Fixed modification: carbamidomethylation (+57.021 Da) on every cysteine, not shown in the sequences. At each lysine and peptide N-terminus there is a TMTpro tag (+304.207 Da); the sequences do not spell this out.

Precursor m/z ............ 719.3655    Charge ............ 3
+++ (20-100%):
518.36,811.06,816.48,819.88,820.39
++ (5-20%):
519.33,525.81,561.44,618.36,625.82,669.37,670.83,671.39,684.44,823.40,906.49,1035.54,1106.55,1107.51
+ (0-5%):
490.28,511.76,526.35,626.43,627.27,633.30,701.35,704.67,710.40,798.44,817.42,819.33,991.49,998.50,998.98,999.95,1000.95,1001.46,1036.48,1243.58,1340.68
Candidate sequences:
1. GGAAGPTPHAESWDPFVR - 0.99
Modifications: only the fixed ones; Elemental formula: C91[13C]7H143N25[15N]2O28; Explained intensity: 77%; Bonds covered: 11 of 17; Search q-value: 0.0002; Source protein: Siderophore biosynthesis non-ribosomal peptide synthetase modules, Bacillibactin synthetase component F (KY5_0303c, A0A291Q0R2); Organism: Streptomyces formicae; Neutral mass: 2155.075 Da
Fragment annotation:
490.28 b_3
518.36 y_4
519.33 y_4 M+1
525.81 b_9 2+
561.44 b_4 or b_10 2+
618.36 b_5
625.82 b_11 2+
633.30 y_5
669.37 b_12 2+
670.83 y_11 2+
811.06 b_14-H2O 2+
816.48 b_7
817.42 b_7 M+1
819.33 y_6
819.88 b_14 2+
906.49 y_7
991.49 b_17 2+
1035.54 y_8
1036.48 y_8 M+1
1106.55 y_9
1107.51 y_9 M+1
1243.58 y_10
1340.68 y_11

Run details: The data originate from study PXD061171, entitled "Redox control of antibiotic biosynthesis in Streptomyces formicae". Organism: Streptomyces formicae. Experimental condition: material: whole-cell biomass; medium: SFM agar; time: 5 days growth. Proteolysis: trypsin. Fragment spectra were generated by CID and measured on Orbitrap Eclipse. Expect fragment mass errors of up to 0.5 m/z.